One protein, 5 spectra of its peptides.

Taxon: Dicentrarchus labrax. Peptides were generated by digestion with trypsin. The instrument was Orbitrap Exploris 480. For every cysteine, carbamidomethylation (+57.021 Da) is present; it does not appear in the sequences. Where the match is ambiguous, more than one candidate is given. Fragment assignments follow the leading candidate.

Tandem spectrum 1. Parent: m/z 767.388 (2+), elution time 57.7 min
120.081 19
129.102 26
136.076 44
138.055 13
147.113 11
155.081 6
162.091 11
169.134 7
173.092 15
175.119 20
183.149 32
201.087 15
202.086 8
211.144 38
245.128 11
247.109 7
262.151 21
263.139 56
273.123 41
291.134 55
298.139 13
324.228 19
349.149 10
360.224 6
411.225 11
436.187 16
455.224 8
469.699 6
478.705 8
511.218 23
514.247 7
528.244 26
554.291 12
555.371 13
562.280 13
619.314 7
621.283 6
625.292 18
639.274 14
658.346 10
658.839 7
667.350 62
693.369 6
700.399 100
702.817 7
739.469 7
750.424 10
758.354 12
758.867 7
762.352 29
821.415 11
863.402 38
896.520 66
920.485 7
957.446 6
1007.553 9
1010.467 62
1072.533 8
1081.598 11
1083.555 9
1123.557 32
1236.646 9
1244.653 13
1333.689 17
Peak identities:
175.119	y1
262.151	y2
625.292	y5
762.352	y6
863.402	y7
1010.467	y8
1123.557	y9
562.280	y9²⁺
1236.646	y10
1333.689	y11
667.350	y11²⁺
201.087	b2
298.139	b3
411.225	b4
245.128	y2-NH3
658.346	y11-H2O²⁺
658.839	y11-NH3²⁺
173.092	a2
758.867	prec-NH3²⁺
324.228	int PLL
120.081	imm F
Candidate: AEPLLFTHSFESR [very high]

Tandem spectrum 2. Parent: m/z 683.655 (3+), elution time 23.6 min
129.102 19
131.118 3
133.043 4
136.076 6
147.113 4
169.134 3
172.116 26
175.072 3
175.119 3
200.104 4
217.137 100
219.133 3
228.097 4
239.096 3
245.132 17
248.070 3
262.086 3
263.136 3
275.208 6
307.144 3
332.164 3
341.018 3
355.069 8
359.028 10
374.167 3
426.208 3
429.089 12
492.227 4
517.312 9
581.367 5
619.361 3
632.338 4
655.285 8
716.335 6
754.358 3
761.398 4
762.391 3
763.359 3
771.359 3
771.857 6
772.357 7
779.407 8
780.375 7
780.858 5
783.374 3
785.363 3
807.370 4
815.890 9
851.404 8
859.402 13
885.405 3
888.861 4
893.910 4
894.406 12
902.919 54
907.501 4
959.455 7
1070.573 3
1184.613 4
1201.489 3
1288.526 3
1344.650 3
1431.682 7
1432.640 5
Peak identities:
147.113	y1
275.208	y2
517.312	y4
632.338	y5
779.407	y6
907.501	y7
1070.573	y8
1184.613	y9
1344.650	y10
1431.682	y11
716.335	y11²⁺
780.375	y12²⁺
815.890	y13²⁺
859.402	y14²⁺
902.919	y15²⁺
959.455	y16²⁺
245.132	b2
332.164	b3
129.102	y1-H2O
761.398	y6-H2O
762.391	y6-NH3
771.359	y12-H2O²⁺
771.857	y12-NH3²⁺
807.370	y13-NH3²⁺
893.910	y15-H2O²⁺
894.406	y15-NH3²⁺
217.137	a2
175.072	int SS
200.104	int AQ
248.070	int SC
374.167	int SSAQ
133.043	imm C(cam)
136.076	imm Y
772.357	y12-NH3²⁺ 13C
Candidate: MISSAQSCNYKFDNQKK [very high]

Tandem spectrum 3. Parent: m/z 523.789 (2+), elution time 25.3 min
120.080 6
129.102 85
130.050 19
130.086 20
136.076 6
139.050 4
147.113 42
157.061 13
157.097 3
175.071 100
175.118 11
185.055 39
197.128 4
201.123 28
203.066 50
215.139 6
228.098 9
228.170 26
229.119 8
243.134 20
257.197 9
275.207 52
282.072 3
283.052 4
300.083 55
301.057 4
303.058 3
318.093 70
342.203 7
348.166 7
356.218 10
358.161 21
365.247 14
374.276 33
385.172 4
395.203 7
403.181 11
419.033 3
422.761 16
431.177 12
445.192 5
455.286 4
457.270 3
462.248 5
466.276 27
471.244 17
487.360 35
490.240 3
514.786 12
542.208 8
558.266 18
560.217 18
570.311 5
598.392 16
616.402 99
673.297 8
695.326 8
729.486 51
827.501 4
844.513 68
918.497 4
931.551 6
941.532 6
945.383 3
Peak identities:
147.113	y1
275.207	y2
374.276	y3
487.360	y4
616.402	y5
729.486	y6
365.247	y6²⁺
844.513	y7
422.761	y7²⁺
931.551	y8
466.276	y8²⁺
203.066	b2
318.093	b3
431.177	b4
560.217	b5
673.297	b6
129.102	y1-H2O
130.086	y1-NH3
257.197	y2-H2O
598.392	y5-H2O
457.270	y8-H2O²⁺
185.055	b2-H2O
300.083	b3-H2O
542.208	b5-H2O
175.071	a2
403.181	a4
514.786	prec-H2O²⁺
201.123	int DI-CO
215.139	int IE-CO
228.170	int VK
229.119	int DI
243.134	int IE
342.203	int EIV
356.218	int IEI
358.161	int DIE
445.192	int SDIE
455.286	int IEIV
471.244	int DIEI
Candidate: DSDIEIVKK [very high]

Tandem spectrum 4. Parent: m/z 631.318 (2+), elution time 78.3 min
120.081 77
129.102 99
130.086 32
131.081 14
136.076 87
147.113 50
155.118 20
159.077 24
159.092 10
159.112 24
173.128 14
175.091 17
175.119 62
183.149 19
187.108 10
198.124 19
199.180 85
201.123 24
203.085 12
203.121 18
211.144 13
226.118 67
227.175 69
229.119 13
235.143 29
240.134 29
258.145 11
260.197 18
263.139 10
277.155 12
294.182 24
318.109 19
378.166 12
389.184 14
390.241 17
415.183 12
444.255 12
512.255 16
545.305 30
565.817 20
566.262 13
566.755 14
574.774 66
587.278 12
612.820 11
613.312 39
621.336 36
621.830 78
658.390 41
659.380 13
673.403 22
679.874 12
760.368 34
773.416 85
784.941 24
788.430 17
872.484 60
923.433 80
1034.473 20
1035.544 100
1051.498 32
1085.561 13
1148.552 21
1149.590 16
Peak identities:
147.113	y1
294.182	y2
512.255	y4
613.312	y5
760.368	y6
923.433	y7
1051.498	y8
1148.552	y9
574.774	y9²⁺
211.144	b2
129.102	y1-H2O
130.086	y1-NH3
277.155	y2-NH3
1034.473	y8-NH3
566.262	y9-NH3²⁺
183.149	a2
389.184	int PQY
120.081	imm F
136.076	imm Y
Candidate: IPQYFTSMFK [very high]
Likely co-fragmented peptide: ILYVDLTATPR (2+), giving y1 175.119, b2 227.175, b3 390.241, y4 444.255, y5 545.305, y6 658.390, y7 773.416, y8 872.484, y9 1035.544

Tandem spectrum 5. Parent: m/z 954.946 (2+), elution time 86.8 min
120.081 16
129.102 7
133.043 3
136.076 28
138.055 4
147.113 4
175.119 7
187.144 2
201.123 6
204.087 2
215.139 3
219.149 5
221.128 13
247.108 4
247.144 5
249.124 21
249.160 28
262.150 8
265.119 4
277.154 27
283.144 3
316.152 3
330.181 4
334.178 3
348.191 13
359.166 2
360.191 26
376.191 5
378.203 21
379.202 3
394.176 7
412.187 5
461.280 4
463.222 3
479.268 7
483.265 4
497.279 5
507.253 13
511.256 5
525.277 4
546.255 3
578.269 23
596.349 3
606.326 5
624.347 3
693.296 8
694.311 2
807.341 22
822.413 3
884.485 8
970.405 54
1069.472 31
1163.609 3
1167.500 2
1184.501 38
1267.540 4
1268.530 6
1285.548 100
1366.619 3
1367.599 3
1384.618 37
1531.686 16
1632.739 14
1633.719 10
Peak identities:
175.119	y1
262.150	y2
376.191	y3
578.269	y5
693.296	y6
807.341	y7
970.405	y8
1069.472	y9
1184.501	y10
1285.548	y11
1384.618	y12
1531.686	y13
1632.739	y14
277.154	b2
378.203	b3
359.166	y3-NH3
1267.540	y11-H2O
1268.530	y11-NH3
1367.599	y12-NH3
360.191	b3-H2O
606.326	b5-H2O
249.160	a2
201.123	int VT
219.149	int FV-CO
221.128	int TF-CO
247.108	int YT-H2O
247.144	int FV
249.124	int TF
265.119	int YT
316.152	int VTD
330.181	int TFV-H2O
348.191	int TFV
394.176	int YTF-H2O
412.187	int YTF
463.222	int FVTD
511.256	int YTFV
120.081	imm F
136.076	imm Y
Candidate: LYTFVTDVYNDAMNSR [very high]

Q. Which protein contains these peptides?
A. Vitellogenin domain-containing protein (pum2, A0A8C4GTF6).